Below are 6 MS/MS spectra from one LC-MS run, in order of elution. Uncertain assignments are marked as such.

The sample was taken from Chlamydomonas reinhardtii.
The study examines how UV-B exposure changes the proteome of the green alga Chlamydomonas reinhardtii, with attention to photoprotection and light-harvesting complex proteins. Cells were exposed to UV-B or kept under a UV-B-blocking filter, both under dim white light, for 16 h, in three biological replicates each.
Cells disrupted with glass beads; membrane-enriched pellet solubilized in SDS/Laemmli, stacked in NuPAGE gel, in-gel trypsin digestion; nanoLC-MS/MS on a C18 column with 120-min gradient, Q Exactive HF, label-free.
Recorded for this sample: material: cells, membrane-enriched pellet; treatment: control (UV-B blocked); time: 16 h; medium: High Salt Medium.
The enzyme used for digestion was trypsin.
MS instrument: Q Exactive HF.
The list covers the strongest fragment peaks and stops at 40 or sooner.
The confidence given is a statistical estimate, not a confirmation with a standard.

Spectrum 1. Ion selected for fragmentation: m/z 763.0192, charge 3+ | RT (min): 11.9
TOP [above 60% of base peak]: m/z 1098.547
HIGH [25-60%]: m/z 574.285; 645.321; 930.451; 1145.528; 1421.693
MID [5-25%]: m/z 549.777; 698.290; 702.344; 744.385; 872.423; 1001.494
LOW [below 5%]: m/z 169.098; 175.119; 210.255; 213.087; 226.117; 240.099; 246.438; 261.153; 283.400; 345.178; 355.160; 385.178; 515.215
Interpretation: M[+15.9949]KEEPETAEQPAGEVAPSEGGK, 0.90
Chemical formula: C94H151N25O39S
Precursor mass error: +1.6 ppm
Intensity explained: 72%
Backbone bonds with an ion: 7 of 21
Species: Chlamydomonas reinhardtii
Stretches of unproven order: M1-Q10, G13-E14, P17-E19, G20-K22
Assigned peaks: 169.098 -> int PA; 226.117 -> int QP; 261.153 -> y3; 355.160 -> int EQP; 549.777 -> y12++; 574.285 -> y6; 645.321 -> y7; 744.385 -> y8; 930.451 -> y10; 1001.494 -> y11; 1098.547 -> y12

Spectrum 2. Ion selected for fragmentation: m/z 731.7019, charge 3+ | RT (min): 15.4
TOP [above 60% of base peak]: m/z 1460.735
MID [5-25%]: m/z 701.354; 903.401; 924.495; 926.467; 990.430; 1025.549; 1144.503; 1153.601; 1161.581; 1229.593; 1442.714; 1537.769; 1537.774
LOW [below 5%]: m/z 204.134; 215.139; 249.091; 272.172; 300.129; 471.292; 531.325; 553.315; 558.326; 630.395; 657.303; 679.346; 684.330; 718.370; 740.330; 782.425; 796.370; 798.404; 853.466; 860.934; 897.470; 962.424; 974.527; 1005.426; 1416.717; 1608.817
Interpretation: ELAAAEAPSAEQTAATQHQLR, 0.90
Chemical formula: C91H149N29O34
Precursor mass error: +0.8 ppm
Intensity explained: 21%
Backbone bonds with an ion: 8 of 20
Species: Chlamydomonas reinhardtii
Stretches of unproven order: E1-E6, P8-E11, T16-Q17, H18-R21
Assigned peaks: 215.139 -> a2; 553.315 -> y4; 782.425 -> y6; 853.466 -> y7; 924.495 -> y8; 1025.549 -> y9; 1153.601 -> y10; 1537.774 -> y14; 1608.817 -> y15

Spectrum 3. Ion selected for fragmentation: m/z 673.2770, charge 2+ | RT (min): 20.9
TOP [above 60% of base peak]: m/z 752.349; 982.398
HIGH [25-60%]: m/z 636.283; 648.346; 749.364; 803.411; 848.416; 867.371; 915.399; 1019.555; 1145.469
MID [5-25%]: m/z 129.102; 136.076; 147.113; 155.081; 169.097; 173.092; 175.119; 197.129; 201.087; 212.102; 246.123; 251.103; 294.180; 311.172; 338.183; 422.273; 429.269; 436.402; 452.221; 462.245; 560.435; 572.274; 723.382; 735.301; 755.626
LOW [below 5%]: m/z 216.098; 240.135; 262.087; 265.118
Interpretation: AEYDDNWNYR, 0.99
Chemical formula: C59H76N16O21
Precursor mass error: +1.7 ppm
Intensity explained: 45%
Backbone bonds with an ion: 7 of 9
Species: Chlamydomonas reinhardtii
Stretches of unproven order: A1-E2, N6-W7
Assigned peaks: 136.076 -> Imm-Y; 173.092 -> a2; 175.119 -> y1; 201.087 -> b2; 338.183 -> y2; 452.221 -> y3; 752.349 -> y5; 867.371 -> y6; 982.398 -> y7; 1145.469 -> y8

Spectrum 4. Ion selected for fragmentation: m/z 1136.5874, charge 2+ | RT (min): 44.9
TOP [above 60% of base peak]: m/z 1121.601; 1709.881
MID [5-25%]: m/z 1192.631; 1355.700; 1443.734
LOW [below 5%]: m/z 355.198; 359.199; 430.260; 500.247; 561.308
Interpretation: AGTVYAPGLSYAPPAAGGAVAAPSR, 0.60
Assigned peaks: 355.198 -> int PGLS; 359.199 -> y3; 561.308 -> y13++; 1121.601 -> y13; 1192.631 -> y14; 1355.700 -> y15; 1709.881 -> y19

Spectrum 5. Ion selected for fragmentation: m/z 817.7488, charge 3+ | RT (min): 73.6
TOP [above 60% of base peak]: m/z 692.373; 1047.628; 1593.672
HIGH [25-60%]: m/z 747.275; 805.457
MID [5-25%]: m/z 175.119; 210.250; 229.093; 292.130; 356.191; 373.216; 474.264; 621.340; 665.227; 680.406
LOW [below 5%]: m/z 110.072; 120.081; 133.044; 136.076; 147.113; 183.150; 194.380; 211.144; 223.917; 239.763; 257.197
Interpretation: LPAPSTITTGNTC[+57.0215]ANFLAFTPTR, 0.90
Chemical formula: C108H171N29O34S
Precursor mass error: -0.7 ppm
Intensity explained: 51%
Backbone bonds with an ion: 8 of 22
Stretches of unproven order: L1-P2, A3-I7, T8-F16, P21-T22
Assigned peaks: 120.081 -> Imm-F; 133.044 -> Imm-C(cam); 175.119 -> y1; 183.150 -> a2; 211.144 -> b2; 356.191 -> y3-NH3; 373.216 -> y3; 474.264 -> y4; 621.340 -> y5; 680.406 -> b7; 692.373 -> y6; 805.457 -> y7

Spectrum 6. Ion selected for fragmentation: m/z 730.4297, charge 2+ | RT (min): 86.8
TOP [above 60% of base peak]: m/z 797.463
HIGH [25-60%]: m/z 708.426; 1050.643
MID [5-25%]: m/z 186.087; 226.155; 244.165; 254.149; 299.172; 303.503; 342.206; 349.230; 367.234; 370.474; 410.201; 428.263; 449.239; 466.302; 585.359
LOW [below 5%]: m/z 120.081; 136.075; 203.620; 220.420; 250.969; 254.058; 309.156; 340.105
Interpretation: [-17.0265]-QLGQPGVLVLEVPK, 0.60
Assigned peaks: 226.155 -> y2-H2O; 244.165 -> y2; 254.149 -> a3; 299.172 -> int LGQ; 367.234 -> int PGVL; 410.201 -> b4; 466.302 -> int PGVLV; 585.359 -> y5; 1050.643 -> y10